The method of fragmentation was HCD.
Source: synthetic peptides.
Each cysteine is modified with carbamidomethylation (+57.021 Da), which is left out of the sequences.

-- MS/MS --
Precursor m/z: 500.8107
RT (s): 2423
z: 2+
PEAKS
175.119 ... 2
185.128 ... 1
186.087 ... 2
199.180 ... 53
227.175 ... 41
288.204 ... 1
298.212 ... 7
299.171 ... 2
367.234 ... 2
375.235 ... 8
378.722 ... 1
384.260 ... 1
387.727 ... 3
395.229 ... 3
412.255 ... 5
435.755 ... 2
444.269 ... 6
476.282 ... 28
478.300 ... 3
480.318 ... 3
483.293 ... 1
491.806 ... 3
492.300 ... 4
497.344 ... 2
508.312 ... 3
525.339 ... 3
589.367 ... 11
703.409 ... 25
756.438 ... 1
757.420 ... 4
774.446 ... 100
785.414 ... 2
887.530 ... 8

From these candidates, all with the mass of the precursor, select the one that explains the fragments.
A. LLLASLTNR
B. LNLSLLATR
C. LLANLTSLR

Choice C, LLANLTSLR. Matching the b and y ions to the spectrum gives 6 for A, 3 for B and 14 for C.

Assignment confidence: 99%
Assigned peaks: 175.119: y1, 185.128: internal LA, 186.087: internal AN, 199.180: a2, 227.175: b2, 288.204: y2, 298.212: b3, 299.171: internal LAN, 375.235: y3, 378.722: y7-H2O(2+), 384.260: a4, 387.727: y7(2+), 395.229: b4-NH3, 412.255: b4, 435.755: y8-NH3(2+), 444.269: y8(2+), 476.282: y4, 491.806: p-H2O(2+), 492.300: p-NH3(2+), 497.344: a5, 508.312: b5-NH3, 525.339: b5, 589.367: y5, 703.409: y6, 756.438: y7-H2O, 757.420: y7-NH3, 774.446: y7, 887.530: y8